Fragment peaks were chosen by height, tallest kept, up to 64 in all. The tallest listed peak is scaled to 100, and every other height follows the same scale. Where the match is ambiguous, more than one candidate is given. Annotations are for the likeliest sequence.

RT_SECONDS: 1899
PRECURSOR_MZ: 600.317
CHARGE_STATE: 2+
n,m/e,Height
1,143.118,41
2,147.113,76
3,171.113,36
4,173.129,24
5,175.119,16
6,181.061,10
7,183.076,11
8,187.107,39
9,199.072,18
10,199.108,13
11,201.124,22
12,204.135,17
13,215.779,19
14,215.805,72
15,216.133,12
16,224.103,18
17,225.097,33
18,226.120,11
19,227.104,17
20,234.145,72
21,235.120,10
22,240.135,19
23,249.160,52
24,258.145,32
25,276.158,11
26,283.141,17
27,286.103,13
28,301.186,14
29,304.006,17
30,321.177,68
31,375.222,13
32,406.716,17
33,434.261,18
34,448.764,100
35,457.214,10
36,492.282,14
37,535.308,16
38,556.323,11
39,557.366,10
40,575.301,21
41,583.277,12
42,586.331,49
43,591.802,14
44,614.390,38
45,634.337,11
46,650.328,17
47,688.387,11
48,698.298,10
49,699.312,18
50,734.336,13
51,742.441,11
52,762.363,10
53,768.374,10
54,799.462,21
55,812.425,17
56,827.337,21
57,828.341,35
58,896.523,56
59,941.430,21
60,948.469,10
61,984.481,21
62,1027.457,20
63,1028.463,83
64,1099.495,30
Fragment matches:
147.113  y1 +K
234.145  y2 +S
557.366  y5 +PLI
614.390  y6 +G
742.441  y7 +Q
799.462  y8 +G
896.523  y9 +P
448.764  y9 2+
492.282  y10 2+ +S
216.133  y2-H2O
199.072  b2-H2O
286.103  b3-H2O
948.469  b10-H2O
591.802  parent-NH3 2+
283.141  PGQ internal
Rank 1: ESSPGQGPLISK
Confidence: very strong
Alternative assignments: none close
Monoisotopic mass: 1198.6194 Da; Explained intensity: 30%; Cleavages seen: 8 of 11; From protein: Regulator of G-protein signaling 3 (RGS3, Q05AT4); Location: 506-517; Taxon: Bos taurus; Residues whose order the peaks leave open: E1-S2, P8-I10
Likely interfering peptide: VASLEDSEGYK (2+, m/z 599.29): b2 171.113, b3 258.145, y6 698.298, y7 827.337, y9 1027.457

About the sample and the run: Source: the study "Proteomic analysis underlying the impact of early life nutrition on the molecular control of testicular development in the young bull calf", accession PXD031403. Source organism: Bos taurus. Sample conditions: material: testes parenchyma. Enzyme: trypsin. Spectra were recorded on Q Exactive using HCD fragmentation.